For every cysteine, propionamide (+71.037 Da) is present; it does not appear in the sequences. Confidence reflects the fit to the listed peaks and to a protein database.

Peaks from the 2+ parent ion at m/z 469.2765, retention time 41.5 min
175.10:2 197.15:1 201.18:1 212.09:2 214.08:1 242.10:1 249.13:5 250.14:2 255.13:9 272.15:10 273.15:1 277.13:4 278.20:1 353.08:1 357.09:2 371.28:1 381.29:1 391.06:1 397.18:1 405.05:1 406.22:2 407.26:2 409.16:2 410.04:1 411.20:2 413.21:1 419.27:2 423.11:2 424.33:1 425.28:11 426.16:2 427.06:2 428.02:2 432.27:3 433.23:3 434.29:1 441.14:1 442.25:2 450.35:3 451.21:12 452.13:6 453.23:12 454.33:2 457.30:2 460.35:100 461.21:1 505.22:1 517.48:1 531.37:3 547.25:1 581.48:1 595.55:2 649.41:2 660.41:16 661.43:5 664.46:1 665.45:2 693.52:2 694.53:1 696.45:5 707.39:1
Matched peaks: [(175.10, "y1"), (255.13, "y2-NH3"), (272.15, "y2"), (357.09, "b3"), (450.35, "y4-H2O"), (451.21, "y4-NH3"), (453.23, "b4-NH3"), (454.33, "b4-NH3 isotope"), (460.35, "parent-H2O^2+"), (649.41, "b6-NH3"), (696.45, "y6")]
Potential peptides:
- QLDIPVPR, high
Modifications: none
Bonds covered: 4 of 7
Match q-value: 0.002
Observed mass: 936.538 Da
Residues whose order the peaks leave open: Q1-L2, I4-V6

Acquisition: Conditions of this sample: run type: fraction series; organism: Methanosaeta and Candidatus Velamenicoccus archaeovorus (enrichment culture); material: cells; medium: methanogenic medium with limonene as carbon source; fraction: gel slice 01. Proteolytic enzyme: trypsin. Instrument and fragmentation method: LTQ Orbitrap Velos, CID. Fragment m/z values are accurate only to about 0.5.